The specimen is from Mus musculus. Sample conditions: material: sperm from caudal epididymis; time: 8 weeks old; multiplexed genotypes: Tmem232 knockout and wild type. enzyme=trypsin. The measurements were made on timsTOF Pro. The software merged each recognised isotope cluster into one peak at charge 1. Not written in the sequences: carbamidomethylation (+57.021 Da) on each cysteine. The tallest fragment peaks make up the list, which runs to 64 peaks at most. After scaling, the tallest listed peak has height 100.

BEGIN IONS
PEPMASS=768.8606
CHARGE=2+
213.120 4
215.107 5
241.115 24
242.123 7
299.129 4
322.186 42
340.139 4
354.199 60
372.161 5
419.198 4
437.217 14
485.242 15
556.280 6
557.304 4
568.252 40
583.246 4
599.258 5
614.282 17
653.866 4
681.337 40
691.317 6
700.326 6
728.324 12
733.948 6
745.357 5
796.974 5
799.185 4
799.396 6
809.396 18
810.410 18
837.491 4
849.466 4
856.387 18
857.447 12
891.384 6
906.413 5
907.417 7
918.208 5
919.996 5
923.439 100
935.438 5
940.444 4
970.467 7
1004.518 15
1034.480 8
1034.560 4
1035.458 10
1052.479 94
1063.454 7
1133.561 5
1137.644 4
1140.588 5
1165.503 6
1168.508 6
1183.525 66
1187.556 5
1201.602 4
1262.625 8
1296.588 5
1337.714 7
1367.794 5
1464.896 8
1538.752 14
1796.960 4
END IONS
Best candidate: [Delta:H(2)C(2)]-VDIMENQIMDFR
Reliability: probable
PTMs: an acetaldehyde adduct on the N-terminus
Monoisotopic mass: 1535.7112 Da
Intensity explained: 70%
Cleavages seen: 9 of 11
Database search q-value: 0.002
Source protein: Glutathione S-transferase Mu 5 (Gstm5, P48774)
Ion assignments:
322.186 → y2
437.217 → y3
568.252 → y4
681.337 → y5
809.396 → y6
923.439 → y7
1052.479 → y8
1183.525 → y9
1296.588 → y10
241.115 → b2
354.199 → b3
485.242 → b4
614.282 → b5
728.324 → b6
856.387 → b7
419.198 → y3-H2O
906.413 → y7-NH3
1034.480 → y8-H2O
1035.458 → y8-NH3
1165.503 → y9-H2O
213.120 → a2